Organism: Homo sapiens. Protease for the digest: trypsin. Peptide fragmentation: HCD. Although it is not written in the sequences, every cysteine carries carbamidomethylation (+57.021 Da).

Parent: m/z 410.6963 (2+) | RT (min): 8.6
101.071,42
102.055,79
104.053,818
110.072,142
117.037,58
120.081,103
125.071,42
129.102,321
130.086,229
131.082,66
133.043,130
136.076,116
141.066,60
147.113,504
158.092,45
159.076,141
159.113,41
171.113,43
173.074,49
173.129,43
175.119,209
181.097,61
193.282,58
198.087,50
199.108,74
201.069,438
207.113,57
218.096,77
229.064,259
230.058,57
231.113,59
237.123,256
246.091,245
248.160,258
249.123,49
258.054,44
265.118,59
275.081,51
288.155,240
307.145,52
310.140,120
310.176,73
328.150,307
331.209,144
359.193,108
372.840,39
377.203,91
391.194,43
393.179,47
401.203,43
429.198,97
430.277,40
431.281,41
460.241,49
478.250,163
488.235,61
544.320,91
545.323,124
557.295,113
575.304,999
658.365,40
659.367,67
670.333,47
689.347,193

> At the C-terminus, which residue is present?
K (lysine).

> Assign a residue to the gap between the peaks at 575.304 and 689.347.
Delta = 114.043; match: asparagine (N) (residue mass 114.043).

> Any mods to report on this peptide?
Negative.

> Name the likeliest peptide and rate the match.
MNPTETK
Confidence in the match: secure

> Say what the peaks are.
{"102.055": "immonium E", "104.053": "immonium M", "129.102": "y1-H2O", "130.086": "y1-NH3", "147.113": "y1", "171.113": "PT-CO internal", "181.097": "PT-H2O internal", "199.108": "PT internal", "218.096": "a2", "229.064": "b2-NH3", "231.113": "y4-NH3++", "246.091": "b2", "248.160": "y2", "288.155": "y5++", "310.140": "PTE-H2O internal", "328.150": "PTE internal", "359.193": "y3-H2O", "377.203": "y3", "429.198": "PTET internal", "460.241": "y4-H2O", "478.250": "y4", "557.295": "y5-H2O", "575.304": "y5", "689.347": "y6"}
Likely interfering peptide: CNNVGVR/2 at m/z 409.70, with y1 175.119, b2 275.081, y3 331.209, y4 430.277, y5 544.320, y6 658.365